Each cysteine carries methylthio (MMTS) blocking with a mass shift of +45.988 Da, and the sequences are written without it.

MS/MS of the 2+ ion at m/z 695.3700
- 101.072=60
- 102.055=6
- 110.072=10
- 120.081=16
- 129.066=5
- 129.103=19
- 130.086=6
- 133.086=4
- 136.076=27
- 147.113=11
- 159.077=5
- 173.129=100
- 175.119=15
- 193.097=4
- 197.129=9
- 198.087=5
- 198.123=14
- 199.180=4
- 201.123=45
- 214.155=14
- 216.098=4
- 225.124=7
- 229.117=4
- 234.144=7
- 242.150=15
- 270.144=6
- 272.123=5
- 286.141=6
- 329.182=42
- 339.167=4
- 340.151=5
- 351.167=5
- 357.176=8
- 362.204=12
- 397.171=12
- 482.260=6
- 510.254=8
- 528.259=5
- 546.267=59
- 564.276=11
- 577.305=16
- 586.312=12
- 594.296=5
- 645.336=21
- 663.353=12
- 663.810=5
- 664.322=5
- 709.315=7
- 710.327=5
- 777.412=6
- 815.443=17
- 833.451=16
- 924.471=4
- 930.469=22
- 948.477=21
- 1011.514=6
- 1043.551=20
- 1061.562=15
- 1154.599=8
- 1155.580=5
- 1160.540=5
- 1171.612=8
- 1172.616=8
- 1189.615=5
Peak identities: y1 +K (147.113) | y2 +S (234.144) | y4 +GA (362.204) | y5 +W(ox) (564.276) | y8 +GLV (833.451) | y9 +D (948.477) | y10 +L (1061.562) | y11 +Q (1189.615) | b2 +SI (201.123) | b3 +Q (329.182) | y1-18 (129.103) | y1-17 (130.086) | y5-18 (546.267) | y6-18 (645.336) | y8-18 (815.443) | y9-18 (930.469) | y10-18 (1043.551) | y11-18 (1171.612) | y11-18^2+ (586.312) | b9-17 (1011.514) | a2 (173.129) | int GA (129.066) | int AS (159.077) | int GAS-18 (198.087) | int IQ-28 (214.155) | int GAS (216.098) | int LD (229.117) | int IQ (242.150) | int LDG (286.141) | int QLD (357.176) | Imm-Q (101.072) | y11-18 M+1 (1172.616)
Rank 1: SIQLDGLVW(ox)GASK, 90%
Modifications: oxidation on W9
Elemental formula: C62H100N16O20
Theoretical neutral mass: 1388.7300 Da
Error: -3.3 ppm
Share of listed intensity explained: 70%
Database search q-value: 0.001
Order not fixed by the main ion series: S1-I2, G6-V8, G10-A11

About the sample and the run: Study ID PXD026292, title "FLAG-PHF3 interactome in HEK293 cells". Taxonomy: Homo sapiens. The study identifies PHF3 as a reader of the phosphorylated RNA polymerase II C-terminal domain and a regulator of transcription and mRNA stability. This dataset maps the PHF3 interactome: FLAG-tagged PHF3 was transiently expressed in HEK293T cells and immunoprecipitated with anti-FLAG beads, with empty-vector immunoprecipitations as controls, across several independent experiments. Digestion enzyme: trypsin. Acquired on Q Exactive with HCD.